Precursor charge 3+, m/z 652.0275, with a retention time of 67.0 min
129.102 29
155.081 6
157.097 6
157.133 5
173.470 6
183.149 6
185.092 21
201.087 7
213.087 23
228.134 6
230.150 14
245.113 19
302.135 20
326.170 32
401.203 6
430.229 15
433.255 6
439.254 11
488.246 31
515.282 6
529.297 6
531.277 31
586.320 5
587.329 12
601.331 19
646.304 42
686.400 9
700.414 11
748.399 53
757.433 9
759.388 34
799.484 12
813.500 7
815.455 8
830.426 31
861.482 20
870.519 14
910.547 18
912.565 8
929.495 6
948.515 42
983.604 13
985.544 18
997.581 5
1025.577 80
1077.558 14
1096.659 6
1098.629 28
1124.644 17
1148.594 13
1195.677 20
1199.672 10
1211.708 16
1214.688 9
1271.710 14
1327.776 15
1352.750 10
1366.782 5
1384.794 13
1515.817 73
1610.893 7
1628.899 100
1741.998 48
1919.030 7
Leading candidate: DPILYRPVAVALDTKGPE, almost certain, 99%
Elemental formula: C89H144N22O27 | Theoretical neutral mass: 1953.0571 Da | Matched intensity: 56% | Protein's organism: Homo sapiens | Measured neutral mass: 1953.061 Da
Peaks accounted for: 245.113 y2, 302.135 y3, 430.229 y4, 531.277 y5, 646.304 y6, 759.388 y7, 830.426 y8, 929.495 y9, 1352.750 y13, 1515.817 y14, 1628.899 y15, 1741.998 y16, 213.087 b2, 326.170 b3, 439.254 b4, 1025.577 b9, 1124.644 b10, 1195.677 b11, 1610.893 y15-H2O, 185.092 a2, 997.581 a9, 155.081 int GP, 230.150 int TK, 401.203 int ALDT, 433.255 int LYR

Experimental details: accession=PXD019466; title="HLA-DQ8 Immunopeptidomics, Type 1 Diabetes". Taxon: Homo sapiens. Recorded for this sample: material: B lymphoblastoid cells (EBV-transformed), HLA-DQ8 immunopurified peptides; extract: anti-HLA-DQ immunoaffinity, acid elution. The analysis was done without digesting the sample with a protease. The mass spectrometer was Orbitrap Fusion.